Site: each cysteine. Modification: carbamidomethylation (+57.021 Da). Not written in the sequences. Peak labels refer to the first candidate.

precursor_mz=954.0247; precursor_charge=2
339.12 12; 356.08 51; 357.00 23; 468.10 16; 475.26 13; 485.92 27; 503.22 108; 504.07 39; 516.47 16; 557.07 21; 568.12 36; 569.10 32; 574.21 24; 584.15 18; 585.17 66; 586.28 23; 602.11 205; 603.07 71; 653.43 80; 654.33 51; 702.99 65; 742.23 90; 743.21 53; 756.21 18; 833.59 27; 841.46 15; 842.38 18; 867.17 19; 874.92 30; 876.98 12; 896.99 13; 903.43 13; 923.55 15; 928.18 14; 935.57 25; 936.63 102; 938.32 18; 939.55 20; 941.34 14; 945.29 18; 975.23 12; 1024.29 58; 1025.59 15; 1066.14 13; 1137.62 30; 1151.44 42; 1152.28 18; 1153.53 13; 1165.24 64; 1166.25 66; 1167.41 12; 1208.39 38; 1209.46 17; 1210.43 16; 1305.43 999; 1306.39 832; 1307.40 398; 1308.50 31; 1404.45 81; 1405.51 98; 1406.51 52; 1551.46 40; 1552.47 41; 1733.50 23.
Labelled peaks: 356.08 b3, 485.92 b4-NH3, 503.22 b4, 504.07 b4 isotope, 574.21 a5, 585.17 b5-NH3, 586.28 b5-NH3 isotope, 602.11 b5, 603.07 b5 isotope, 653.43 y12++, 702.99 y13++, 742.23 y6, 743.21 y6 isotope, 1151.44 y10, 1152.28 y10 isotope, 1165.24 b11, 1208.39 y11, 1209.46 y11 isotope, 1305.43 y12, 1306.39 y12 isotope, 1404.45 y13, 1551.46 y14, 1552.47 y14 isotope
Assignment: NQLFVPGPVNVPEEVLR
Confidence: very high, 99%
Close rivals: nothing close
PTMs: none; Formula: C87H139N23O25; Error: +1.9 ppm; Intensity explained: 68%; Bond coverage: 6 of 16; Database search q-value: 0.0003; Observed mass: 1906.035 Da; Order not fixed by the main ion series: N1-L3, P8-V11, P12-R17

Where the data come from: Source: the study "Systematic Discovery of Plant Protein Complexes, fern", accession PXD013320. The material is from Ceratopteris richardii. The sample: run type: fraction series; material: frond extract; extract: native extract, size exclusion chromatography. Protease used: trypsin. The mass spectrometer was Orbitrap Fusion. Fragment tolerance: 0.5 m/z.